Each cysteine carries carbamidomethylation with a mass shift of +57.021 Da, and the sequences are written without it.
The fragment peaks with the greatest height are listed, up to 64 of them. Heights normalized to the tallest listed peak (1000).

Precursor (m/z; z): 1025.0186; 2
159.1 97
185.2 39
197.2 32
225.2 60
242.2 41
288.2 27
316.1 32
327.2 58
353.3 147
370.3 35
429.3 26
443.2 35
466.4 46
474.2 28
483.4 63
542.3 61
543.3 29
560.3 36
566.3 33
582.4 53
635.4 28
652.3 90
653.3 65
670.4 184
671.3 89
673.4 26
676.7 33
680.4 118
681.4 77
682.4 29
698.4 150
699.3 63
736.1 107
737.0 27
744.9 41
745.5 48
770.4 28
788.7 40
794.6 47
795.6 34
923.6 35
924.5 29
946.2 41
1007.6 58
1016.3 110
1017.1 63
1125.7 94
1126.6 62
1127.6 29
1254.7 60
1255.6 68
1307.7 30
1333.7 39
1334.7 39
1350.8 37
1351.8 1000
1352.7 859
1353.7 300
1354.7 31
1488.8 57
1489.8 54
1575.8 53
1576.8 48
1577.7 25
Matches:
* GTWESHPETTELVVLQGR[Label:13C(6)15N(4)] | 0.99
Error: +1.2 ppm | Share of listed intensity explained: 69% | Bond coverage: 12 of 17 | Source protein: Guanine nucleotide-binding protein-like 1 (GNL1, P36915) | Location: 528-545 | Taxon: Homo sapiens | Neutral mass: 2048.023 Da | Order taken from the database: G1-E4, L12-V13
Matched peaks: 185.2 y1 | 225.2 y2-NH3 | 242.2 y2 | 327.2 b3-H2O | 353.3 y3-NH3 | 370.3 y3 | 466.4 y4-NH3 | 474.2 b4 | 483.4 y4 | 582.4 y5 | 670.4 a6 | 680.4 b6-H2O | 698.4 b6 | 699.3 b6 iso1 | 736.1 y13-H2O++ | 788.7 y14++ | 794.6 y7 | 923.6 y8 | 1016.3 prec-H2O++ | 1125.7 y10 | 1254.7 y11 | 1255.6 b11 | 1333.7 y12-H2O | 1334.7 y12-NH3 | 1351.8 y12 | 1352.7 y12 iso1 | 1488.8 y13 | 1489.8 y13 iso1 | 1575.8 y14 | 1576.8 y14 iso1

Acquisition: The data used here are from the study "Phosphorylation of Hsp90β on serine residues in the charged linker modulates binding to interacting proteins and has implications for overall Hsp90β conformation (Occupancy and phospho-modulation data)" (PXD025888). organism=Homo sapiens. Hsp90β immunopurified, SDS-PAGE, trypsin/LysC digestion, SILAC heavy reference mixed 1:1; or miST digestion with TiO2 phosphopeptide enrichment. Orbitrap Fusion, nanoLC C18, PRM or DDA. Measurements were performed with Orbitrap Fusion as the instrument. Low-resolution MS/MS; allow 0.5 m/z on fragment masses.